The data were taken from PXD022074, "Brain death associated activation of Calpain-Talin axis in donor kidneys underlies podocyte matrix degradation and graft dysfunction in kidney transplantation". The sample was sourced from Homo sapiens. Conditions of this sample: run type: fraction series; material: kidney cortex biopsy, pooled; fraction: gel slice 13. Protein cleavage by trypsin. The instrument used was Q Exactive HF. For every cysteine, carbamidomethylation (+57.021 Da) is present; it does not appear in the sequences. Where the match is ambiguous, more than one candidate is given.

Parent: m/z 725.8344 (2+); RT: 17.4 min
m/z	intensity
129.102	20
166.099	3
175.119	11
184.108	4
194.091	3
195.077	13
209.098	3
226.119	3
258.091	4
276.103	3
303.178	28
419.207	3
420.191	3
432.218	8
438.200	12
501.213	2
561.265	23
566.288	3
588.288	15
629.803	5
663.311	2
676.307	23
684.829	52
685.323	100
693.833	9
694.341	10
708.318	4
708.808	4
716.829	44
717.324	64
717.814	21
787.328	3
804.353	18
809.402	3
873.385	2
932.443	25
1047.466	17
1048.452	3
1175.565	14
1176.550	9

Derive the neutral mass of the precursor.
A neutral mass of 1449.654 Da follows from (m/z − 1.00728) × 2.

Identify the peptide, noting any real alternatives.
QM(ox)KDKQDEEQR
P(correct): 99%

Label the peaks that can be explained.
precursor-NH3++ 717.324; precursor-H2O++ 716.829; y2 303.178; y7 932.443; y4 561.265; y6 804.353; y8 1047.466; y9++ 588.288; y9 1175.565; y1 175.119; precursor-CH4SO++ 13C 694.341; precursor-CH4SO++ 693.833; y3 432.218; b2-H2O 258.091; y6-NH3 787.328; b2 276.103; b7-NH3 873.385; b4-H2O 501.213

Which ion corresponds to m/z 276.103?
The peak at m/z 276.103 is the ion b2, which here means the first 2 residues (QM), charge 1+.

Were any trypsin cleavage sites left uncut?
The missed-cleavage count is 2, with no cut after K3 and K5.

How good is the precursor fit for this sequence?
Error in ppm: +1.7 (calculated m/z 725.8332).

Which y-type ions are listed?
y1, y2, y3, y4, y6, y7, y8 and y9.